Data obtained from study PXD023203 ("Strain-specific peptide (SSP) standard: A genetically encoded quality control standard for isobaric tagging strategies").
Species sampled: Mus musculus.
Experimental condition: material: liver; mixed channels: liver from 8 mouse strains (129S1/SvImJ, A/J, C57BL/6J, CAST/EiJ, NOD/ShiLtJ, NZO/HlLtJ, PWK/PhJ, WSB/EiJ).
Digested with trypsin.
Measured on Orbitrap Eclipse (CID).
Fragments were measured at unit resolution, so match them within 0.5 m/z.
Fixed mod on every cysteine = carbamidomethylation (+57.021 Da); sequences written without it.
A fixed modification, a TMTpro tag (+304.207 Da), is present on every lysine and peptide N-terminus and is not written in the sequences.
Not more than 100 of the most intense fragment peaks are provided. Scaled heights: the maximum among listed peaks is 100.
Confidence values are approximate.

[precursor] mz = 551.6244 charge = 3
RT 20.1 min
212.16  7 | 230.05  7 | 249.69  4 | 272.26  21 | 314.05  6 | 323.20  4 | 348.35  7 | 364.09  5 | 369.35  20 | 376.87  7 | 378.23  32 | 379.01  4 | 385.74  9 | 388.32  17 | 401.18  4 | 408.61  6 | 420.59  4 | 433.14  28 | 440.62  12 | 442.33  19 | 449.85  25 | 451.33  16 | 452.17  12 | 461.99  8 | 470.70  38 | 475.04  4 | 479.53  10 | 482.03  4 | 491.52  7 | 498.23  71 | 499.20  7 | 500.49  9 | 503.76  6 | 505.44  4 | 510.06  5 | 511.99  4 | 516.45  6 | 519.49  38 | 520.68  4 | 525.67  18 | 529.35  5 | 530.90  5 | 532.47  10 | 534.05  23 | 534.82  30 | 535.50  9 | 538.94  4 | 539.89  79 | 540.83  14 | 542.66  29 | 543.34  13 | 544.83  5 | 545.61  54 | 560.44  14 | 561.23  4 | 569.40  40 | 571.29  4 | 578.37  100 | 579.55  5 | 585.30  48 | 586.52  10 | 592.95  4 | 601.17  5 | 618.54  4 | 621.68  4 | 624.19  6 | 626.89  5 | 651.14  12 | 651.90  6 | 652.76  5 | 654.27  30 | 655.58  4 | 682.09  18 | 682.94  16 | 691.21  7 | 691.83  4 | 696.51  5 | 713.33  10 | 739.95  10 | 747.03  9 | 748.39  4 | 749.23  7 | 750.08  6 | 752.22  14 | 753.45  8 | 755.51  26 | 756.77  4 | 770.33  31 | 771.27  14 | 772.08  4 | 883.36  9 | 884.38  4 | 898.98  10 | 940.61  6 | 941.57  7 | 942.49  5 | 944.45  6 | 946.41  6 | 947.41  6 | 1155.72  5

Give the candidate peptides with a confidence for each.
{"VSYTQGQSPEPR": 0.99}

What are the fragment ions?
b8(2+) 578.37 | y4 498.23 | precursor-18(3+) 545.61 | y5 585.30 | b8-18(2+) 569.40 | b6(2+) 470.70 | b4(2+) 378.23 | y7 770.33 | b7(2+) 534.82 | b3 654.27 | b4 755.51 | y8(2+) 449.85 | y2 272.26 | y7 iso1 771.27 | y6 713.33 | b11(2+) 739.95 | b5 883.36 | y9(2+) 500.49 | y7(2+) 385.74 | y4 iso1 499.20 | b6 940.61 | b8 1155.72 | b5 iso1 884.38 | y3 401.18

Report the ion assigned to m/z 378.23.
The peak at m/z 378.23 is the ion b4(2+), which here means the first 4 residues (VSYT), charge 2+.